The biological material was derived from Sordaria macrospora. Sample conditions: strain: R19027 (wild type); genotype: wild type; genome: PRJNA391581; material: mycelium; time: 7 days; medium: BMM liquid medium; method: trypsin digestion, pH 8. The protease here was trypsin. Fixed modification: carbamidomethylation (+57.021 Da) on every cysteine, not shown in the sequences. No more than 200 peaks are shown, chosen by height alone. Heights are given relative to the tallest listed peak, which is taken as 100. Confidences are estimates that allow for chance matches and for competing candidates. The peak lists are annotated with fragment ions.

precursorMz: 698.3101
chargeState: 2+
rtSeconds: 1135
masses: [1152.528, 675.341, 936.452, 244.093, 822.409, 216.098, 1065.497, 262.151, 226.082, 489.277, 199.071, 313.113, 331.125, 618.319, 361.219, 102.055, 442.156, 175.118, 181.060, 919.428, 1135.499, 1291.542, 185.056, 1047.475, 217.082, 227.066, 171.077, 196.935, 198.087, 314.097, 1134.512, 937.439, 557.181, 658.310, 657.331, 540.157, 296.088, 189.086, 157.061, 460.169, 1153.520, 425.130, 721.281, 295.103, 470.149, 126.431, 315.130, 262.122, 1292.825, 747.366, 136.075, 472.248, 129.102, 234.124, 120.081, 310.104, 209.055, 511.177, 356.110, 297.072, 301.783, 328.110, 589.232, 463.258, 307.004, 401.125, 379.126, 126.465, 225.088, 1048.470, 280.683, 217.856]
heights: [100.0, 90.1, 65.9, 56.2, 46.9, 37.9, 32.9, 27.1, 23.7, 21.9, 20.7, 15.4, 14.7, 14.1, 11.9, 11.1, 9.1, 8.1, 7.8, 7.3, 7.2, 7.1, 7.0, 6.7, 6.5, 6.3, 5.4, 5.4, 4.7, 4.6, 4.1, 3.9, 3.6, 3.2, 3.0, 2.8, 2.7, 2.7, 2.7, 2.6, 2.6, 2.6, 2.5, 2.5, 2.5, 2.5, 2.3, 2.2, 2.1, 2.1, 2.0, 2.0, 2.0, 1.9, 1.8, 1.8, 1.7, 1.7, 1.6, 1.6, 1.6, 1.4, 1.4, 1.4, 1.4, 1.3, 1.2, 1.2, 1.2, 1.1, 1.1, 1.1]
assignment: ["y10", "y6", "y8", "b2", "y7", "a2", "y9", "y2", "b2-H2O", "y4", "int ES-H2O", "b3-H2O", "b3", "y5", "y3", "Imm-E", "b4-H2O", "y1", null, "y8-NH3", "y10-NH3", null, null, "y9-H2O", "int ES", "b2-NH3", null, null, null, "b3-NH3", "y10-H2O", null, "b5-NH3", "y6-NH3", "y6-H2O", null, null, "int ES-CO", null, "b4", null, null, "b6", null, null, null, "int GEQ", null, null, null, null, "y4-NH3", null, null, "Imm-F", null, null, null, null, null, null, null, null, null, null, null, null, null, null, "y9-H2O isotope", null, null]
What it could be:
1. NESENFGEQVSR [99%]
Modifications: none; Elemental formula: C56H86N18O24; Calculated mass: 1394.6062 Da; Bond coverage: 10 of 11; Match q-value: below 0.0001; From protein: Sorting nexin-4 (SMACR_02936, A0A8S8ZZN3); Order taken from the database: N1-E2